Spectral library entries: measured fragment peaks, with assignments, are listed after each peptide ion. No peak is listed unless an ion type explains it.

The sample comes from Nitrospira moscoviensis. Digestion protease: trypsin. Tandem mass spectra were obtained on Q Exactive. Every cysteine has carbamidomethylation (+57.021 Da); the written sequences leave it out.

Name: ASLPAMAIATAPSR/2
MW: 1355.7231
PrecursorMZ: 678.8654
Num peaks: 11
175.118 68 y(1)
254.147 34 b(3)-H2O
342.173 35 y(3)-NH3
359.202 40 y(3)
371.172 43 int(PAMA)
531.288 40 y(5)
602.317 92 y(6)
715.397 100 y(7)
786.440 99 y(8)
917.478 54 y(9)
1085.565 65 y(11)
ID confidence: near certain

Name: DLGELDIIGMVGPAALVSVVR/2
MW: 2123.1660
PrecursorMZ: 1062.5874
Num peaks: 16
175.117 25 y(1)
187.070 25 int(GE)
201.123 13 a(2)
229.117 24 b(2)
286.140 13 b(3)
300.153 17 int(LGE)
415.182 35 b(4)
460.287 13 y(4)
528.267 25 b(5)
643.293 21 b(6)
911.569 27 y(9)
968.585 96 y(10)
1067.654 32 y(11)
1255.717 100 y(13)
1368.803 72 y(14)
1596.901 19 y(16)
ID confidence: near certain

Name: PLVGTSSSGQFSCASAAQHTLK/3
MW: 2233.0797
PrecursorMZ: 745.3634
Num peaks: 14
183.148 100 a(2)
211.143 92 b(2)
260.196 12 y(2)
310.208 18 b(3)
361.242 15 y(3)
498.303 17 y(4)
697.397 29 y(6)
768.433 22 y(7)
855.461 37 y(8)
914.449 24 b(10)
926.501 33 y(9)
1086.522 12 y(10)
1173.552 22 y(11)
1320.627 15 y(12)
ID confidence: near certain

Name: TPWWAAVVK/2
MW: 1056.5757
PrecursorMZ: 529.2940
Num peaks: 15
74.061 24 a(1)
84.081 47 immonium K-NH3
129.102 85 y(1)-H2O
130.086 58 y(1)-NH3
147.112 100 y(1)
159.091 92 immonium W
171.112 79 a(2)
199.107 40 b(2)
242.149 26 int(AAV)
246.180 46 y(2)
329.158 20 int(WAA)
428.227 27 int(WAAV)
478.766 19 y(8)++
487.322 48 y(5)
673.400 58 y(6)
ID confidence: near certain

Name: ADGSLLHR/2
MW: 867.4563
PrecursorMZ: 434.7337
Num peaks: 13
86.097 47 immonium L/I
110.071 31 immonium H
158.092 10 y(1)-NH3
159.076 33 a(2)
175.119 100 y(1)
187.071 40 b(2)
269.676 13 y(4)++
295.151 11 y(2)-NH3
312.177 32 y(2)
341.702 14 y(6)++
425.258 45 y(3)
538.344 21 y(4)
682.393 32 y(6)
ID confidence: near certain